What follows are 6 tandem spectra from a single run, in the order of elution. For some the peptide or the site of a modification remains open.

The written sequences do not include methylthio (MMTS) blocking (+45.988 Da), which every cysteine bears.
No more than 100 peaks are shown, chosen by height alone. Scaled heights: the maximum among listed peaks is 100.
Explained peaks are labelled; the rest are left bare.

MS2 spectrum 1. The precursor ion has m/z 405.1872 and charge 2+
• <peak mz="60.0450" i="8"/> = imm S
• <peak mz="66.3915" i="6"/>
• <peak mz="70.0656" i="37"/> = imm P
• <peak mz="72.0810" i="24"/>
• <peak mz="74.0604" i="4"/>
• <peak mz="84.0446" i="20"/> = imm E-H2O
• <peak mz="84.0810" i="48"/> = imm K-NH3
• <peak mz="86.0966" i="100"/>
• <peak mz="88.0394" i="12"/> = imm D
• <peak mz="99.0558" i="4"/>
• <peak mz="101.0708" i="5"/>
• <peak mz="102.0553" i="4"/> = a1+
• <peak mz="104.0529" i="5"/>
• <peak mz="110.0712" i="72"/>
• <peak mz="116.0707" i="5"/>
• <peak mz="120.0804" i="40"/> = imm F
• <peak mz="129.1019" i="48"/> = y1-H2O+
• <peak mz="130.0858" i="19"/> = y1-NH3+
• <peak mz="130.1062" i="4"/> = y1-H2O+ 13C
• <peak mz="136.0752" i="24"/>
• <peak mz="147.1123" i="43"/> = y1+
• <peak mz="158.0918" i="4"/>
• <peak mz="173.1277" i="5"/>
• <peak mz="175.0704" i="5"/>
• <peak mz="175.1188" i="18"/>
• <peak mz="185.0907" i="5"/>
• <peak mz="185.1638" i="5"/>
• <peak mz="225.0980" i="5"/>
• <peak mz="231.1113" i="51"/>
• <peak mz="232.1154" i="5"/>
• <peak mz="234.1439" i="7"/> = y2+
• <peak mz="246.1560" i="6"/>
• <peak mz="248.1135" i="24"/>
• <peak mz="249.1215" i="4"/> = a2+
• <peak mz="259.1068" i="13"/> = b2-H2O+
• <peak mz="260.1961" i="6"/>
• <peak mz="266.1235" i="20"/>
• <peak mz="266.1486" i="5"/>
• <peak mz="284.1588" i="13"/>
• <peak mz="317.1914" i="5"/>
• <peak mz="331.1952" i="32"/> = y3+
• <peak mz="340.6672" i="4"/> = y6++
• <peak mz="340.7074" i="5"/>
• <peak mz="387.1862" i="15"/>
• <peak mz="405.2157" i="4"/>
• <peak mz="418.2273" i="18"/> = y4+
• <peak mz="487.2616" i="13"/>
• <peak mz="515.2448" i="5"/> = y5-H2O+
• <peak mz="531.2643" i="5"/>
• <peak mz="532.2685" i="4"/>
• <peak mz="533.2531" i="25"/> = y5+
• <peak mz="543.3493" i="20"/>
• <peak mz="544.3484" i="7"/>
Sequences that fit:
1) EFDSPSK (0.98)
Modifications: none | Chemical formula: C35H52N8O14 | Theoretical neutral mass: 808.3603 Da | Precursor mass error: -0.6 ppm | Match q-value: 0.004 | Protein match: Bile pigment transporter 1 (BPT1, P14772) | Neutral mass: 808.360 Da

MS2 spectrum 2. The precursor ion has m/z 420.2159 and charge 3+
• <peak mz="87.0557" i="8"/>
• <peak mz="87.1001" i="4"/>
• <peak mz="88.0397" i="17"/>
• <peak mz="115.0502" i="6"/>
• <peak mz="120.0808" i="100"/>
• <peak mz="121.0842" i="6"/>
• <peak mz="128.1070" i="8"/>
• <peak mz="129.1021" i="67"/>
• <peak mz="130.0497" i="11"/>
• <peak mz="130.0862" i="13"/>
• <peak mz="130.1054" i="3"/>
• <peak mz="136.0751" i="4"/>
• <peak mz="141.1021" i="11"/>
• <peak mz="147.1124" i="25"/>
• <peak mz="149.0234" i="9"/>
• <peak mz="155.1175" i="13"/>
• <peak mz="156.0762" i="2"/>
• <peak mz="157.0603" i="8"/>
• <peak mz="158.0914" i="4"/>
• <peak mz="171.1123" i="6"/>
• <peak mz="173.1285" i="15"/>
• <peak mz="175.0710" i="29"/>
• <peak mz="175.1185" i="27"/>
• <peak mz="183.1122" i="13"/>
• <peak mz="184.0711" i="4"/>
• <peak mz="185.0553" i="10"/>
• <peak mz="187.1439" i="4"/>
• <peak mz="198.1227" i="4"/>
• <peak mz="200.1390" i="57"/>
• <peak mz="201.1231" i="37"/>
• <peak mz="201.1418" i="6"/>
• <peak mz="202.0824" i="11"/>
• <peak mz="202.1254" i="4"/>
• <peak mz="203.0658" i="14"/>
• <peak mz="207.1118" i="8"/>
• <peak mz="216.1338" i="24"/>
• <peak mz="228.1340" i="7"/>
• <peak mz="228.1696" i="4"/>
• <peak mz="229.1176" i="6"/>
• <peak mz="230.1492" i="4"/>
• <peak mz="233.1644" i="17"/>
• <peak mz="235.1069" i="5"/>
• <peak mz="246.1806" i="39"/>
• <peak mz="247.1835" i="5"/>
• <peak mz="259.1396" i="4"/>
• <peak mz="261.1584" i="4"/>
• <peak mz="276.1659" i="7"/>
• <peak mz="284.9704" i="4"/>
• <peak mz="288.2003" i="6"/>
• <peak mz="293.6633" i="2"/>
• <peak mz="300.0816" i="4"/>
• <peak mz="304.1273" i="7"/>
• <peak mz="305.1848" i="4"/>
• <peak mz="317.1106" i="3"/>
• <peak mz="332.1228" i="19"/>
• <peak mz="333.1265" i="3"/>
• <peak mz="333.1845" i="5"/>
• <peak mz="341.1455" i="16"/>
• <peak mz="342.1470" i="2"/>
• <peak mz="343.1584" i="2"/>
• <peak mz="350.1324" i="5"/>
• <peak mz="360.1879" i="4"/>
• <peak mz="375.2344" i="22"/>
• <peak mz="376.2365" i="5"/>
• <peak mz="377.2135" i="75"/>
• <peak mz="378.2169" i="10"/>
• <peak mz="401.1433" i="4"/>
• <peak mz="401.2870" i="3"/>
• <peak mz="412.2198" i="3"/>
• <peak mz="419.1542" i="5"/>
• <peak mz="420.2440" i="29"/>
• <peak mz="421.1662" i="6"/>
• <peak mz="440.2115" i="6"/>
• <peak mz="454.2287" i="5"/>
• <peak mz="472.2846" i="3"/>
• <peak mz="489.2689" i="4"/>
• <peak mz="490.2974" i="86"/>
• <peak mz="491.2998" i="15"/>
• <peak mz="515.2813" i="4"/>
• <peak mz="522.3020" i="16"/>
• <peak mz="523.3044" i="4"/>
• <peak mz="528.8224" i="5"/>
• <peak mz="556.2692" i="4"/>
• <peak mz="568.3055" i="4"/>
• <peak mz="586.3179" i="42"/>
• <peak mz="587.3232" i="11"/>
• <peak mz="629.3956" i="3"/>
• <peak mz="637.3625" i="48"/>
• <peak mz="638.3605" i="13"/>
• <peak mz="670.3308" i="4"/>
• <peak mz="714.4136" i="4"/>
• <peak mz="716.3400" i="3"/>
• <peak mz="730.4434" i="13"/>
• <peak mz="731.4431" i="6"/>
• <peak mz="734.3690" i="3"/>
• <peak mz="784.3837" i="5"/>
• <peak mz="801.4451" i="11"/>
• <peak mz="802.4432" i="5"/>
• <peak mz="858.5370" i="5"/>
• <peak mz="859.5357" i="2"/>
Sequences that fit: unidentified
Neutral mass: 1257.626 Da

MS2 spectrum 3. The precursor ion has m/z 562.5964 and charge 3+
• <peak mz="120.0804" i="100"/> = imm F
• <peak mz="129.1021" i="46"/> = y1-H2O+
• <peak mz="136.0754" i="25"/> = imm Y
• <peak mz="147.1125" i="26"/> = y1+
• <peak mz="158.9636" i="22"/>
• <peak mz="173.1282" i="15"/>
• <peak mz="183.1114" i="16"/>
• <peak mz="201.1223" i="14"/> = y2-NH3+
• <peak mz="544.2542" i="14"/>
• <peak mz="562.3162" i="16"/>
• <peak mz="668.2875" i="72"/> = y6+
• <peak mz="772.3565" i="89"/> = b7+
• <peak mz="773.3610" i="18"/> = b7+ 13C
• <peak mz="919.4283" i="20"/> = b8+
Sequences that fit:
1) NRADSLDFVDGYDAK (0.90)
Modifications: none | Chemical formula: C72H108N20O27 | Theoretical neutral mass: 1684.7693 Da | Precursor mass error: -1.1 ppm | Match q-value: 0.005 | Protein match: Nonsense-mediated mRNA decay protein 5 (NMD5, P46970) | Neutral mass: 1684.767 Da

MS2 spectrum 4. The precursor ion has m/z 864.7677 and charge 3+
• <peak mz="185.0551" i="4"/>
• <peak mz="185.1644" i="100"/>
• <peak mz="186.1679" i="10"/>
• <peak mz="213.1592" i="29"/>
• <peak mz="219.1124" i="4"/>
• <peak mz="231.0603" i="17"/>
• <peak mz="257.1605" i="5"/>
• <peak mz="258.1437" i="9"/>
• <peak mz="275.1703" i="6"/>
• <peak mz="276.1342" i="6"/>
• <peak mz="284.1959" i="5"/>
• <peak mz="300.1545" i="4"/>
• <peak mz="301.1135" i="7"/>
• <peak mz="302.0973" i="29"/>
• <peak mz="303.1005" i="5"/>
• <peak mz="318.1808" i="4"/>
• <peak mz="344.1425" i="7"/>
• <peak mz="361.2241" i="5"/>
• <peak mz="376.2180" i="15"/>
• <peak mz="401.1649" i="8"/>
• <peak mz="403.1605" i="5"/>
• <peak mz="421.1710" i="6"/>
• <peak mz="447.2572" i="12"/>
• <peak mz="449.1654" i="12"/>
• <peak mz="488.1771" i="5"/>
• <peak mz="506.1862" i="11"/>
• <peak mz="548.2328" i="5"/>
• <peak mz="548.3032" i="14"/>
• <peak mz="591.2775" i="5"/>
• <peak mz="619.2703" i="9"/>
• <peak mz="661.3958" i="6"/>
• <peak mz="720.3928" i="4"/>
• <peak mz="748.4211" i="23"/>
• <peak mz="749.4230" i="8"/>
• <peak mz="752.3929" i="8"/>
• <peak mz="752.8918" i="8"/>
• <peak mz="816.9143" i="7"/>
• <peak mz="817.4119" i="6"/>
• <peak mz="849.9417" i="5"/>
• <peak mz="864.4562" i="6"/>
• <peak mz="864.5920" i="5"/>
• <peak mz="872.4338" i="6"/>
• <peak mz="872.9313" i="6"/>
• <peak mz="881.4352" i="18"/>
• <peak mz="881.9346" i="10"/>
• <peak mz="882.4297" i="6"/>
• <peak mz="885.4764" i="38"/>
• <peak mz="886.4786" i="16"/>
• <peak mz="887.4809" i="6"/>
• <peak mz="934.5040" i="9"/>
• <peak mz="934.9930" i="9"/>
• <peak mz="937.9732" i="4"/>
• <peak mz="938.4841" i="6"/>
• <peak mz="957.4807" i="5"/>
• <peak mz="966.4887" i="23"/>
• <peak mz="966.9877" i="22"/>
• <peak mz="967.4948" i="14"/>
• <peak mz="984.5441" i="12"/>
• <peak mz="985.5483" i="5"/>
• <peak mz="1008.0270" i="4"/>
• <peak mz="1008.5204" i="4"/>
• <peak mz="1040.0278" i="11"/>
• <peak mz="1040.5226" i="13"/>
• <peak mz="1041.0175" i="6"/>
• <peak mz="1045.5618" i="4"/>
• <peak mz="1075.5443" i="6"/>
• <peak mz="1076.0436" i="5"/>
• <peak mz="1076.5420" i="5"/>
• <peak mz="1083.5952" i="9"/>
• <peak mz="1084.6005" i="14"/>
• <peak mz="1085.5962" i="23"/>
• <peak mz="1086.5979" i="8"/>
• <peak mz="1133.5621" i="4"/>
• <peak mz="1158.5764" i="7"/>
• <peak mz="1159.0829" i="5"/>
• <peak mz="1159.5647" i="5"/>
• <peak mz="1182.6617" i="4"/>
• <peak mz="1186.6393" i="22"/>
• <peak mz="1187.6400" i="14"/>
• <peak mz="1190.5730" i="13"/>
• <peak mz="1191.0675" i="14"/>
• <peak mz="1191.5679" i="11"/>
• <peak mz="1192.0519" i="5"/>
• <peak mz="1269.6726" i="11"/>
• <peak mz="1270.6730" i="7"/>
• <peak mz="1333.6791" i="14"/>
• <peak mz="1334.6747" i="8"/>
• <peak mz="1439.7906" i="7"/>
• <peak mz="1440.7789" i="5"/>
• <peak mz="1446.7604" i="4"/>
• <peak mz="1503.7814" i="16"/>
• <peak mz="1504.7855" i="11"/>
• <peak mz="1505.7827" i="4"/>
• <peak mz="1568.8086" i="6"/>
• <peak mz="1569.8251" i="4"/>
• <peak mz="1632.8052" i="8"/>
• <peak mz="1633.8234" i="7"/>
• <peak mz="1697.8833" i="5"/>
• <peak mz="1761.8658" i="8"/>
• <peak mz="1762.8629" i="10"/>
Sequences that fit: no peptide assigned
Neutral mass: 2591.281 Da

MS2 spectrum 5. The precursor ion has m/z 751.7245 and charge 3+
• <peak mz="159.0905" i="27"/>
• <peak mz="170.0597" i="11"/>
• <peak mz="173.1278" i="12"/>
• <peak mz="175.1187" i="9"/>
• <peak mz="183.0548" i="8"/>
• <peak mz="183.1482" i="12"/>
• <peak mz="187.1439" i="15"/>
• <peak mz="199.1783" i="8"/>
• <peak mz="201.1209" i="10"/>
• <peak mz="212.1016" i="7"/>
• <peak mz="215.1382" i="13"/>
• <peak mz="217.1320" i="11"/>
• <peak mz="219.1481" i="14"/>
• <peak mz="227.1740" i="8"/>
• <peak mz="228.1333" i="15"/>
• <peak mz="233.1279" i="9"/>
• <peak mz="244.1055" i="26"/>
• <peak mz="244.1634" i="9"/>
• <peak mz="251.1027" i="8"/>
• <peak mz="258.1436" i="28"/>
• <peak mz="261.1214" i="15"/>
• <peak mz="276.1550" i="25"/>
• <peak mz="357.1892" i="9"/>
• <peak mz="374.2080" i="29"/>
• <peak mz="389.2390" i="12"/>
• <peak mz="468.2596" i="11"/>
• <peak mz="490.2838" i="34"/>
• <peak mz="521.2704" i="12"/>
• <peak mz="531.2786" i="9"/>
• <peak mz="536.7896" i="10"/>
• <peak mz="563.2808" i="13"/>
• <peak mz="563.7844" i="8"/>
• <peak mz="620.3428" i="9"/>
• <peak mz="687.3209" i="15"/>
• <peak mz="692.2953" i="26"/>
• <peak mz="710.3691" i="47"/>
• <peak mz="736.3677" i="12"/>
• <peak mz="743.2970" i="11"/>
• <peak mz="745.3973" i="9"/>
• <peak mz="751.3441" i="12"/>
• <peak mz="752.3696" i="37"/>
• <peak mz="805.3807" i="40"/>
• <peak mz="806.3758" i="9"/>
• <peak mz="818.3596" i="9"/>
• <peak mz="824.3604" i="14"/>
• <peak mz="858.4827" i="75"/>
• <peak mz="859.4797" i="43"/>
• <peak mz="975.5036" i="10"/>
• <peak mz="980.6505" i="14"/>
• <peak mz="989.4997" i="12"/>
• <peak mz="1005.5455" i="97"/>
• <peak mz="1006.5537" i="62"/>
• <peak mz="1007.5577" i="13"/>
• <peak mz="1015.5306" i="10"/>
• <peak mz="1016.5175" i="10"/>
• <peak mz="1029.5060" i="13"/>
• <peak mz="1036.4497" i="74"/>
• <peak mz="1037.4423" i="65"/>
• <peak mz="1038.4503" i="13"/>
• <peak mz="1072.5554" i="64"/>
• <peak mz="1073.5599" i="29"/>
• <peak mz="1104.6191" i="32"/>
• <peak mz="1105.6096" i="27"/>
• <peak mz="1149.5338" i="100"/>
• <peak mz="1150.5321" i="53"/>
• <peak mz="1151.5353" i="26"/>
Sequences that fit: not identified
Neutral mass: 2252.152 Da

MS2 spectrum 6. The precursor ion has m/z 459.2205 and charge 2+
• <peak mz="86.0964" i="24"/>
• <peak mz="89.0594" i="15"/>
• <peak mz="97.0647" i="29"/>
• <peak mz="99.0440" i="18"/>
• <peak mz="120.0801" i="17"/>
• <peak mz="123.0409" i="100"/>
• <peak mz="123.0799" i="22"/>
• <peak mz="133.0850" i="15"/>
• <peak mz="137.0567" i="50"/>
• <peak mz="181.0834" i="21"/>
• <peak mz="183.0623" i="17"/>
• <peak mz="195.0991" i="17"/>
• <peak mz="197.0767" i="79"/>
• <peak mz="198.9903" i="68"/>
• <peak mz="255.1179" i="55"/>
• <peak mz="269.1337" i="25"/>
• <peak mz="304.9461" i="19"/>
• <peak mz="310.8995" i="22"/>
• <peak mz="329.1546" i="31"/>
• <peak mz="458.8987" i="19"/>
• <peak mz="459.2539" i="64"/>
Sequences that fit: unknown
Neutral mass: 916.426 Da

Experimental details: Sample species: Saccharomyces cerevisiae. Conditions of this sample: material: whole cell lysate, affinity pulldown eluate; medium: YPD; time: mid-exponential phase. Digestion of the proteins employed trypsin. For these measurements the instrument was Q Exactive.